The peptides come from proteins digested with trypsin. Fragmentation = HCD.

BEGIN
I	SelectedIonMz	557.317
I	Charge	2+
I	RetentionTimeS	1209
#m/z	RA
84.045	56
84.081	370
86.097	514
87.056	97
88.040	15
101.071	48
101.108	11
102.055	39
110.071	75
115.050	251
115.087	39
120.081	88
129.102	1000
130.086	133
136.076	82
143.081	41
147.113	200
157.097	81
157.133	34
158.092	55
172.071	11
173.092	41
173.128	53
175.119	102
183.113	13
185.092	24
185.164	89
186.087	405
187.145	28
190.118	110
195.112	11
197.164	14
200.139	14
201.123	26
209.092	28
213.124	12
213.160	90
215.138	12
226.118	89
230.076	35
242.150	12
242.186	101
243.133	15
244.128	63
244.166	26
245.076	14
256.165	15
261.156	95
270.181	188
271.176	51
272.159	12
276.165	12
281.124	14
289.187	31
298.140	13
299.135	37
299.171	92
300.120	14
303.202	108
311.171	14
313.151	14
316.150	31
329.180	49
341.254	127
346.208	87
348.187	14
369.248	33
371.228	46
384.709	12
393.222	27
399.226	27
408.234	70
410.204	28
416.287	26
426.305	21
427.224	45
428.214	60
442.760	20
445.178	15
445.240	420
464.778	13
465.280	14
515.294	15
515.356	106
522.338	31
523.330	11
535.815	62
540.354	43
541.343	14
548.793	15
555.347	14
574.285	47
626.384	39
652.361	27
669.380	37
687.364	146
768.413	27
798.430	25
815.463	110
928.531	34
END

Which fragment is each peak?
147.11 y1 | 261.16 y2 | 348.19 y3 | 445.24 y4 | 574.29 y5 | 687.36 y6 | 815.46 y7 | 408.23 y7++ | 928.53 y8 | 464.78 y8++ | 115.05 b1 | 186.09 b2 | 299.17 b3 | 540.35 b5 | 129.10 y1-H2O | 130.09 y1-NH3 | 244.13 y2-NH3 | 427.22 y4-H2O | 428.21 y4-NH3 | 798.43 y7-NH3 | 399.23 y7-H2O++ | 522.34 b5-H2O | 523.33 b5-NH3 | 652.36 b6-NH3 | 87.06 a1 | 158.09 a2 | 271.18 a3 | 157.10 PS-CO internal | 185.09 PS internal | 215.14 LE-CO internal | 242.19 LK internal | 243.13 LE internal | 281.12 PSN-H2O internal | 299.14 PSN internal | 371.23 KLE internal | 426.31 ALKL internal | 84.05 imm. E-H2O | 84.08 imm. K-NH3 | 86.10 imm. L/I | 101.11 imm. K | 102.06 imm. E | 465.28 y8++ isotope

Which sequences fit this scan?
[Carbamyl]-AALKLEPSNK (99%)

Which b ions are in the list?
b1, b2, b3 and b5.